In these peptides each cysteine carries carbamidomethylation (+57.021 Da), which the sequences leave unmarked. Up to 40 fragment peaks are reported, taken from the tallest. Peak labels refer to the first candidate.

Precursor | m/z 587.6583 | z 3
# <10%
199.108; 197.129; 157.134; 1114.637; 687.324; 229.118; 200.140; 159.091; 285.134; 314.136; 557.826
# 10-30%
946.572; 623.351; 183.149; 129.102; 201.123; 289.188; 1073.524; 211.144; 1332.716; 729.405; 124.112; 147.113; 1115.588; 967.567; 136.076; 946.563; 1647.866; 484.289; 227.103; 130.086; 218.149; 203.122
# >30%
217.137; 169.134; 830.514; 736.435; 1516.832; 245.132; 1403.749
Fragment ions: 147.113 -> y1 +K, 218.149 -> y2 +A, 289.188 -> y3 +A, 830.514 -> y8, 967.567 -> y9 +H, 484.289 -> y9(2+), 1114.637 -> y10 +F, 557.826 -> y10(2+), 623.351 -> y11(2+) +M, 1332.716 -> y12 +S, 1403.749 -> y13 +A, 1516.832 -> y14 +L, 1647.866 -> y15 +M, 245.132 -> b2 +IM, 129.102 -> y1-18, 130.086 -> y1-17, 200.140 -> y2-18, 201.123 -> y2-17, 217.137 -> a2, 183.149 -> int PL-28, 211.144 -> int PL, 285.134 -> int FH
Candidate: IMLASMFHPLFAIAAK
Certainty: 0.99
Next best: none in contention
Elemental formula: C84H133N19O18S2; Calculated mass: 1759.9517 Da; Precursor mass error: +0.8 ppm; Backbone bonds with an ion: 11 of 15; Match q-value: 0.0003; Order taken from the database: P9-I13

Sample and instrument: The sample under study is from Nematostella vectensis. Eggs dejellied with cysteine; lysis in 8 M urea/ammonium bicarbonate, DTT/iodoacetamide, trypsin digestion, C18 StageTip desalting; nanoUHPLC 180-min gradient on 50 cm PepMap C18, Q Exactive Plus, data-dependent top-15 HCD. Cleaved with trypsin. These are deconvoluted peaks, so an ion of higher charge, the precursor included, can appear at its 1+ m/z.